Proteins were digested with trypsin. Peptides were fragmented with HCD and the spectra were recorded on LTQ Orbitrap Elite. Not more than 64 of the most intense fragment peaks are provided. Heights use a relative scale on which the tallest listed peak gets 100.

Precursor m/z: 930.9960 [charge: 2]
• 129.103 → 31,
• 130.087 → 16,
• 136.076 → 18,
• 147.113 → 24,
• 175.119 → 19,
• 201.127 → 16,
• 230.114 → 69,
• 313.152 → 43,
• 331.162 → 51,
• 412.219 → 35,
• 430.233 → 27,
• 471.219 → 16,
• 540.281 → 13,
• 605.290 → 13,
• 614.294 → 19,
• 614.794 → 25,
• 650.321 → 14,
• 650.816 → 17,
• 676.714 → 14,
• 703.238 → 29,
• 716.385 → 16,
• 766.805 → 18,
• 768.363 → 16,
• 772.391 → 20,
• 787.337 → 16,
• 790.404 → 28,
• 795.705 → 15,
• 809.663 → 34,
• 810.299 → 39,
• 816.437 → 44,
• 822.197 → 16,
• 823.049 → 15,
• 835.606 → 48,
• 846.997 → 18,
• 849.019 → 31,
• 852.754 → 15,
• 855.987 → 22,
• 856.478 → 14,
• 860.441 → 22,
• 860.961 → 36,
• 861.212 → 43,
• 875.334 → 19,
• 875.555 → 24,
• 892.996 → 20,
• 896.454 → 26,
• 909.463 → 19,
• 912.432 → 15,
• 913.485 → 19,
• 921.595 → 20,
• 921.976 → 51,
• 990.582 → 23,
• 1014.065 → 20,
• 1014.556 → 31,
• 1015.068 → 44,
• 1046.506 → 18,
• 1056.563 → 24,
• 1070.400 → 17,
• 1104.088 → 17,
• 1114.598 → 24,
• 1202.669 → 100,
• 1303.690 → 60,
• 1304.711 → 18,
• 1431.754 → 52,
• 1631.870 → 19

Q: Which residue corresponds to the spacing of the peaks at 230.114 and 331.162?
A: The separation is 101.048, consistent with threonine (T) at residue mass 101.048.

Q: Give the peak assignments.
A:
y1+	147.113
y7+	875.555
y8+	990.582
y10+	1202.669
y11+	1303.690
y12+	1431.754
y12++	716.385
y14+	1631.870
y14++	816.437
b2+	230.114
b3+	331.162
b4+	430.233
y1-H2O+	129.103
y1-NH3+	130.087
b3-H2O+	313.152
b4-H2O+	412.219
b5-H2O+	540.281
prec-H2O++	921.976

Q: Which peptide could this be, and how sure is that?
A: TQTVQTPDDIRNVFVK (very high, 98%)

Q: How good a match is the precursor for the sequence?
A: Calculated m/z: 930.9943; error: +1.8 ppm.

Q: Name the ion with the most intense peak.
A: Identity of m/z 1202.669: y10+ - the last 10 residues (PDDIRNVFVK), charge 1+.

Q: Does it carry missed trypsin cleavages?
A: 1, namely after R11.